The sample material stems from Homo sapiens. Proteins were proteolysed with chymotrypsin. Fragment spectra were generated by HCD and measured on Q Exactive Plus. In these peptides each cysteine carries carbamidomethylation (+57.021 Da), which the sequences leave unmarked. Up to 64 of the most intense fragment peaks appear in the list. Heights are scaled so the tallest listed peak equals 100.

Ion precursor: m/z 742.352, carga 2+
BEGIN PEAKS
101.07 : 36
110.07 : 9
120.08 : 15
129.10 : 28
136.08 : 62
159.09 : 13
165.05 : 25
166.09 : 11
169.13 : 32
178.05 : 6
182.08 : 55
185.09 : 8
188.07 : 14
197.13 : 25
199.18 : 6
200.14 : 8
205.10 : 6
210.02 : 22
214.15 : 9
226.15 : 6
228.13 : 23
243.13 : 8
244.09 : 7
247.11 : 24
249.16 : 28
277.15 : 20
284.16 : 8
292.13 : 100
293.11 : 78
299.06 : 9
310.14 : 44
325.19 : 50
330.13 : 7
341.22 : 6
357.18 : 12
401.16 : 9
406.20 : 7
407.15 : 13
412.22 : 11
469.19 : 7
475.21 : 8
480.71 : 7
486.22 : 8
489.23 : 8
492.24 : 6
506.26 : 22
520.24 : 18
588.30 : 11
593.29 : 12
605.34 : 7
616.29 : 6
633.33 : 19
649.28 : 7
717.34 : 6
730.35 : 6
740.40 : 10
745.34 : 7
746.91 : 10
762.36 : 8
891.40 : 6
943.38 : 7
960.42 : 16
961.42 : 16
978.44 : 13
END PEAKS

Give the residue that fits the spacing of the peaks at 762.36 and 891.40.
A residue mass of 129.04, that of glutamate (E), matches the observed gap of 129.04.

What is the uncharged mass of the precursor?
It is 1482.689 Da, since (m/z − 1.00728) × 2 gives that value.

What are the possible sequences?
LYENLEESPVQY [99%]

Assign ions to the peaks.
| m/z | ion |
|---|---|
| 182.08 | y1 |
| 310.14 | y2 |
| 506.26 | y4 |
| 593.29 | y5 |
| 277.15 | b2 |
| 406.20 | b3 |
| 520.24 | b4 |
| 633.33 | b5 |
| 762.36 | b6 |
| 891.40 | b7 |
| 978.44 | b8 |
| 292.13 | y2-H2O |
| 293.11 | y2-NH3 |
| 489.23 | y4-NH3 |
| 616.29 | b5-NH3 |
| 745.34 | b6-NH3 |
| 960.42 | b8-H2O |
| 249.16 | a2 |
| 492.24 | a4 |
| 169.13 | int. PV-CO |
| 185.09 | int. SP |
| 197.13 | int. PV |
| 200.14 | int. NL-CO |
| 228.13 | int. NL |
| 243.13 | int. LE |
| 244.09 | int. EN |
| 284.16 | int. SPV |
| 325.19 | int. PVQ |
| 357.18 | int. ENL |
| 407.15 | int. YEN |
| 412.22 | int. SPVQ |
| 486.22 | int. ENLE |
| 101.07 | immonium Q |
| 136.08 | immonium Y |
| 961.42 | b8-H2O iso1 |